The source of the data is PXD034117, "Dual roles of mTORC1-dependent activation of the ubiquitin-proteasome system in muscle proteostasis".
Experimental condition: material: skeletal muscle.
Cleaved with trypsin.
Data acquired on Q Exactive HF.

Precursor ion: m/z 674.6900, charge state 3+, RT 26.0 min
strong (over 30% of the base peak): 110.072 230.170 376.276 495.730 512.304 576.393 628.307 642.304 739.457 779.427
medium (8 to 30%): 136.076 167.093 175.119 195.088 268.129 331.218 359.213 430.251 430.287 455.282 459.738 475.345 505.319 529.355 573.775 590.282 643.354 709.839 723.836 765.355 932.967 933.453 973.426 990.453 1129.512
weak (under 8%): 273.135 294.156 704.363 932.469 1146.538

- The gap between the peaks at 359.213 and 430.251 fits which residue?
  A residue mass of 71.037, that of alanine (A), matches the observed gap of 71.038.

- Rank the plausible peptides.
  (tmt)-EAC(cam)REDVGHYTVK(tmt) (prob. 99%)

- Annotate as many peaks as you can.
  230.170 -> cleaved tag; 110.072 -> H immonium; 376.276 -> y(1); 495.730 -> b(6) 2+; 576.393 -> y(3); 739.457 -> y(4); 642.304 -> b(9) 2+; 475.345 -> y(2); 973.426 -> b(6)-NH3; 990.453 -> b(6); 167.093 -> internal-GH-CO; 359.213 -> b(1); 1129.512 -> b(8)-NH3; 765.355 -> b(11)-H2O 2+; 195.088 -> internal-GH; 430.251 -> b(2); 723.836 -> b(10) 2+; 331.218 -> a(1); 136.076 -> Y immonium; 573.775 -> b(8) 2+; 590.282 -> b(3); 1146.538 -> b(8); 294.156 -> internal-VGH